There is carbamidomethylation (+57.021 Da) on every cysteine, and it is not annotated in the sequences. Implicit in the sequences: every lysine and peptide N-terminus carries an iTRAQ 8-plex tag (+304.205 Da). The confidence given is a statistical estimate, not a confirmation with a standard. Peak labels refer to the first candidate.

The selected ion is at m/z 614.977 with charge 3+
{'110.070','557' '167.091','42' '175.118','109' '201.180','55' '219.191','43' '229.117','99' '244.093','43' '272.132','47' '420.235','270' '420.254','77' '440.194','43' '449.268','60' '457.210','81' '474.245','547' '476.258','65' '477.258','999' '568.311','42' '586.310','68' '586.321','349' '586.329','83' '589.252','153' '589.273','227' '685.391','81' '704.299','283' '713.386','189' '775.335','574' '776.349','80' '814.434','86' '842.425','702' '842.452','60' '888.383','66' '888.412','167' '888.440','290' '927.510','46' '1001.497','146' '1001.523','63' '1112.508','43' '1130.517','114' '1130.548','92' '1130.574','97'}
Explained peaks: y1 +R (175.12); y4 +QGN (474.25); y5 +D (589.27); y6 +N[+0.9840] (704.30); y7 +A (775.34); y8 +I (888.41); y9 +I (1001.50); y10 +E (1130.55); b1 +N[+0.9840] (420.24); b2 +G (477.26); b4 +HV (713.39); b5 +E (842.43); y2-NH3 (272.13); y4-NH3 (457.21); a2 (449.27); a3 (586.32); a4 (685.39); a5 (814.43); internal VE (229.12); internal DQ (244.09); Imm-H (110.07)
Sequences that fit:
1) N[+0.9840]GHVEIIAN[+0.9840]DQGNR: high
Mods: deamidation on N1 and deamidation on N9 | Chemical formula: C69[13C]7H123N24[15N]O28 | Calculated monoisotopic mass: 1841.9175 Da | Explained intensity: 79% | Cleavages seen: 10 of 13 | Residues the ladder does not order: H3-V4, Q11-N13

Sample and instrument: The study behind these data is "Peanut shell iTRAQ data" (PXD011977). Species: Arachis hypogaea. Experimental condition: run type: fraction series; material: shell; extract: high-pH reversed-phase peptide fraction; itraq channels: mixed treatment conditions. The proteins were cleaved with trypsin. Spectrometer: TripleTOF 5600.